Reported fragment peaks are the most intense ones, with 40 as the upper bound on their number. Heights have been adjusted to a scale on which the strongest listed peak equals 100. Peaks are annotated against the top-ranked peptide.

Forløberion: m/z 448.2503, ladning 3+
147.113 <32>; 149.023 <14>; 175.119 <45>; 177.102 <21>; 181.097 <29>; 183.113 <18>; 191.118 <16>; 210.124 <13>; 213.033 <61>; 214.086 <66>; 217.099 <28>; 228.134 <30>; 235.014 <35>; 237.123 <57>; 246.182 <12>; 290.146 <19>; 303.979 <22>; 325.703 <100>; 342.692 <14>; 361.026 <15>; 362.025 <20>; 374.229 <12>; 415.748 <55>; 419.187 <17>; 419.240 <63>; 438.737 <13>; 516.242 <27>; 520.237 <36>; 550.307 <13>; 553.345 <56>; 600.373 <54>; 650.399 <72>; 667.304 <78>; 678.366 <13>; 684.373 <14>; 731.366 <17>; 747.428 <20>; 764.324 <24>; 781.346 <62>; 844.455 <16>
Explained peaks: y1 (175.119); y2 (290.146); y3 (419.187); y4 (516.242); y10(2+) (550.307); y6 (731.366); y7 (844.455)
Best candidate: AATAAILSKPEDR
Reliability: highly likely
Molecular formula: C57H99N17O20 | Monoisotopic mass: 1341.7252 Da | Precursor mass error: +2.9 ppm | Cleavages seen: 7 of 12 | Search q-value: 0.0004 | Termini: one end was not made by the enzyme | Stretches of unproven order: A1-T3, A4-I6, S8-K9

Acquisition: Species: Bos taurus. Sample details: material: hypothalamic arcuate nucleus. The enzyme used for digestion was trypsin. The fragmentation method was HCD, and the measurements were made on Q Exactive HF.